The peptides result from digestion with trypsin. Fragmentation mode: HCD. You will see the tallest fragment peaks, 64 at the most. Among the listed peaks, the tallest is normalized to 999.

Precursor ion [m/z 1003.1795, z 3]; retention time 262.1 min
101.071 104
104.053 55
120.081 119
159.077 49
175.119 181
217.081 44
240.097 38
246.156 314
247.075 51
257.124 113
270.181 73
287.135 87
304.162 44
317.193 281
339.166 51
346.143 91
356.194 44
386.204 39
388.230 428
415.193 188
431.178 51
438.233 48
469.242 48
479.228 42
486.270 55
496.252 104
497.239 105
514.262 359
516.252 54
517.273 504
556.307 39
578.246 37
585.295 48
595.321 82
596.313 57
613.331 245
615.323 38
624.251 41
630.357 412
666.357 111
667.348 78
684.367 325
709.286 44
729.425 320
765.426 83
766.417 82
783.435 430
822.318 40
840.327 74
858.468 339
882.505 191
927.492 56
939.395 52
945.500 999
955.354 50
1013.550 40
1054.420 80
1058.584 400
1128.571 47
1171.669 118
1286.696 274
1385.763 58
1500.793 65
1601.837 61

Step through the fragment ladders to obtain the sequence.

Taking the precursor at m/z 1003.1795 with its charge of 3+, we get a neutral mass of 3006.517 Da.

The y ladder begins at 19.018 (water plus a proton) and is read from the C-terminus:
y1 175.119: +156.101 = R
y2 246.156: +71.037 = A
y3 317.193: +71.037 = A
y4 388.230: +71.037 = A
y5 517.273: +129.043 = E
y6 630.357: +113.084 = L/I
y7 729.425: +99.068 = V
y8 858.468: +129.043 = E
y9 945.500: +87.032 = S
y10 1058.584: +113.084 = L/I
y11 1171.669: +113.085 = L/I
y12 1286.696: +115.027 = D
y13 1385.763: +99.067 = V
y14 1500.793: +115.030 = D
y15 1601.837: +101.044 = T
Whole peptide (MH+) minus the last y ion: 1405.69 = an unresolved gap

b series, read from the N-terminus, beginning at a proton (1.007):
b2 159.077: +158.070 = tentatively A + S, or G + T, order unknown
b3 287.135: +128.058 = Q
b4 415.193: +128.058 = Q
b5 514.262: +99.069 = V
b6 613.331: +99.069 = V
b7 684.367: +71.036 = A
b8 783.435: +99.068 = V
b9 882.505: +99.070 = V
b10 1013.550: +131.045 = M
b11 1128.571: +115.021 = D

The complement of y 1601.837 lies 278.12 from b 1128.571: tentatively F + M, order unknown

Reading, N- to C-terminus: (158.070 Da)QQVVAVVMD(278.12 Da)TDVDLLSEVLEAAAR (unresolved stretches are given as masses). L stands for leucine or isoleucine, which have the same mass.

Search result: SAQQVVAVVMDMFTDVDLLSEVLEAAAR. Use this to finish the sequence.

Gap 158.070 -> SA (158.069)
Gap 278.12 -> MF (278.109)
Calculated mass 3006.504 Da; observed 3006.517 Da.

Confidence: very strong, 99%
Assignments: 101.071 = Q immonium; 104.053 = M immonium; 120.081 = F immonium; 159.077 = b_2; 175.119 = y_1; 217.081 = TD internal; 246.156 = y_2; 247.075 = MD internal; 257.124 = QQ internal; 270.181 = VVA internal; 287.135 = b_3; 317.193 = y_3; 346.143 = VMD internal; 356.194 = QQV internal; 388.230 = y_4; 415.193 = b_4; 431.178 = TDVD internal; 486.270 = a_5; 496.252 = b_5-H2O; 497.239 = b_5-NH3; 514.262 = b_5; 517.273 = y_5; 595.321 = b_6-H2O; 613.331 = b_6; 630.357 = y_6; 666.357 = b_7-H2O; 684.367 = b_7; 729.425 = y_7; 765.426 = b_8-H2O; 783.435 = b_8; 858.468 = y_8; 882.505 = b_9; 927.492 = y_9-H2O; 945.500 = y_9; 1013.550 = b_10; 1058.584 = y_10; 1128.571 = b_11; 1171.669 = y_11; 1286.696 = y_12; 1385.763 = y_13; 1500.793 = y_14; 1601.837 = y_15